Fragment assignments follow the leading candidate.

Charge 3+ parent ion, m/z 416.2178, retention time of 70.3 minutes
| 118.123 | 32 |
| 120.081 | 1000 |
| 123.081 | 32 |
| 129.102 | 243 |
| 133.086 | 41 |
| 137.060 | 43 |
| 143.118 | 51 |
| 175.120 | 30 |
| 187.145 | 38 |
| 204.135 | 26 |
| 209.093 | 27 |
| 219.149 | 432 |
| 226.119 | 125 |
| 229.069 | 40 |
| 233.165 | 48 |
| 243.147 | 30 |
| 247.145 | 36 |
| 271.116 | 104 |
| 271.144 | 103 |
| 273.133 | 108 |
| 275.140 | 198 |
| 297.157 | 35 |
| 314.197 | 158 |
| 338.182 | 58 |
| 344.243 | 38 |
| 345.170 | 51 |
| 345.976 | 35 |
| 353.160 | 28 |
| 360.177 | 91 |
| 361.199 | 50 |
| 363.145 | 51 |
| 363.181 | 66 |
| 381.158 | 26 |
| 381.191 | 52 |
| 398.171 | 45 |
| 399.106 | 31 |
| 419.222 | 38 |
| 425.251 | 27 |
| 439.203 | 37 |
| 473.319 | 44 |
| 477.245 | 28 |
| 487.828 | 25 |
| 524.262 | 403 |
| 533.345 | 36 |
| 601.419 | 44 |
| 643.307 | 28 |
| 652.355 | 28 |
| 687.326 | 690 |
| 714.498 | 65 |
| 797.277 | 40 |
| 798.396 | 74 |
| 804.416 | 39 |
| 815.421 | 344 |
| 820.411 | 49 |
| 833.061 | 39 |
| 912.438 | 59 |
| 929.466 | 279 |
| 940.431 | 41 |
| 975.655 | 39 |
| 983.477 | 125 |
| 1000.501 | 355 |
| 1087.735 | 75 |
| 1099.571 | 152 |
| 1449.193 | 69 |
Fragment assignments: y2 +RY = 338.182, y3 +W = 524.262, y4 +Y = 687.326, y5 +K = 815.421, y6 +N = 929.466, y7 +A = 1000.501, y8 +V = 1099.571, b2 +FV = 247.145, y5-NH3 = 798.396, y6-NH3 = 912.438, y7-NH3 = 983.477, a2 = 219.149, internal-NK = 243.147, internal-ANKY = 477.245, imm F = 120.081
Match: FVANKYWRY, probability 0.99
Calculated monoisotopic mass: 1245.6295 Da | Mass error: +1.7 ppm | Explained intensity: 59% | Backbone bonds with an ion: 7 of 8 | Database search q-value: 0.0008 | Protein match: Interstitial collagenase (MMP1, P03956) | Species: Homo sapiens | Neutral mass: 1245.632 Da | Order not shown by the fragments: R8-Y9

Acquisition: The sample under study is from Homo sapiens. The sample: material: primary tumor tissue (colon); clinical group: colorectal adenocarcinoma; extract: HLA class I peptides (W6/32 immunoprecipitation). The samples were not digested with a protease. The mass spectrometer was Orbitrap Ascend.